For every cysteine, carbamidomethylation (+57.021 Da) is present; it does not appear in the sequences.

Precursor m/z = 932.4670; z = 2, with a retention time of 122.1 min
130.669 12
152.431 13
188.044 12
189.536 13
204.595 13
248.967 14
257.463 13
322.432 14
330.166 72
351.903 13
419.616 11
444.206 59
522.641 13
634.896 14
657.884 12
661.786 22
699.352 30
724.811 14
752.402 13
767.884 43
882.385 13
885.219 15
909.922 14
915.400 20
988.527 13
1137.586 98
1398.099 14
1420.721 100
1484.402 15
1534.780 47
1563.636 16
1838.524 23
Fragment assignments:
mz,ion
1420.721,y13
1137.586,y11
330.166,b2
444.206,b3
1534.780,y14
767.884,y14++
Possible identities:
1. TK[Succinyl]NPWPNVDSHSGVLL (prob. 40%)
2. something unlisted (prob. 60%)
Measured neutral mass: 1862.919 Da

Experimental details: The specimen is from Saccharomyces cerevisiae. The sample: material: mitochondria (mitoplasts); genotype: wild type; extract: anti-succinyllysine enrichment. Protease: trypsin. The peptide ions were fragmented by HCD; the mass spectrometer was LTQ Orbitrap Elite.